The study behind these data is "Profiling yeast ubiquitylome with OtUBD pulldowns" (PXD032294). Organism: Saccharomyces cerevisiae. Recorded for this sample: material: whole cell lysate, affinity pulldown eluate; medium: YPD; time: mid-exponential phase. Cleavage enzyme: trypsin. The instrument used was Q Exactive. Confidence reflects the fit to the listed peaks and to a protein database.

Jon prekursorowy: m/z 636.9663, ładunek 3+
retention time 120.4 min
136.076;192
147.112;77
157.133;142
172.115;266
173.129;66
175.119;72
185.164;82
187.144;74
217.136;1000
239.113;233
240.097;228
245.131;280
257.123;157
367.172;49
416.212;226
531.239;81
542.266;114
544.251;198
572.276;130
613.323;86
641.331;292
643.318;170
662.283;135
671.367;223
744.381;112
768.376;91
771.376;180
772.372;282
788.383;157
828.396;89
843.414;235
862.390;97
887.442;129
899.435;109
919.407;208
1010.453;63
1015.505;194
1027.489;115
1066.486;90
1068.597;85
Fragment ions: y1 +K = 147.112; y4 +GPD = 416.212; y5 +D = 531.239; y6 +M = 662.283; y8 +SI = 862.390; y9 +G = 919.407; y10 +F = 1066.486; b5 = 542.266; b6 +V = 641.331; b7 +M = 772.372; b8 +A = 843.414; y5-18(2+) = 257.123; a7 = 744.381
Possible sequences: {"NREAAVMAFGSIMDGPDK": 0.90}
Theoretical neutral mass: 1907.8870 Da; Precursor error: -5.2 ppm; Organism: Saccharomyces cerevisiae; Measured neutral mass: 1907.877 Da